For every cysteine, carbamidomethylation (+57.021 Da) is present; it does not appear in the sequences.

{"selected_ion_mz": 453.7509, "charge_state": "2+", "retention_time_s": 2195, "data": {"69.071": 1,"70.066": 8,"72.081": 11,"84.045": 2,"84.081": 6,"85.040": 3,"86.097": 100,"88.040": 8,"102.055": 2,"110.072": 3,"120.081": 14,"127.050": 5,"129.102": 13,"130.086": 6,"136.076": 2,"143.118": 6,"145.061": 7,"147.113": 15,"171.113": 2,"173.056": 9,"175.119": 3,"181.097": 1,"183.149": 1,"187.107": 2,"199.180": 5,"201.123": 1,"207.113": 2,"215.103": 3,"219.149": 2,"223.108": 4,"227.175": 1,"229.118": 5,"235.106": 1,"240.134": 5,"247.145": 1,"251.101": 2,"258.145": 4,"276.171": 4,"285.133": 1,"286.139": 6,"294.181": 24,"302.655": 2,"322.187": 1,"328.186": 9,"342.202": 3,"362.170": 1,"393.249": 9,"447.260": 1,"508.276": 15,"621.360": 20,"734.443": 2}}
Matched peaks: y_1 +K (147.11), y_2 +F (294.18), y_3 +V (393.25), y_4 +D (508.28), y_5 +I (621.36), y_6 +L (734.44), b_2 +DG (173.06), b_3 +L (286.14), y_1-H2O (129.10), y_1-NH3 (130.09), y_2-H2O (276.17), a_1 (88.04), a_2 (145.06), a_3 (258.15), int GL-CO (143.12), int GL (171.11), int DV-CO (187.11), int LI-CO (199.18), int ID-CO (201.12), int DV (215.10), int VF-CO (219.15), int LI (227.18), int ID (229.12), int VF (247.15), int IDV (328.19), int LID (342.20), int DVF (362.17), imm V (72.08), imm K-NH3 (84.08), imm L/I (86.10), imm F (120.08)
Possible peptides:
- DGLIDVFK (99%)
PTMs: none
Elemental formula: C42H67N9O13
Precursor error: +1.6 ppm
Backbone bonds with an ion: 6 of 7
Source protein: Aconitate hydratase, mitochondrial (EmuJ_000158800, A0A087VZY6)
Protein positions: 428-435
Protein's organism: Echinococcus multilocularis

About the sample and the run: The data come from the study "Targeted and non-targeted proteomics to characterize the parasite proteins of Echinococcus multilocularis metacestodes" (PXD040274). Organism(s): Echinococcus multilocularis. Digestion of the proteins employed trypsin. Ions fragmented via HCD.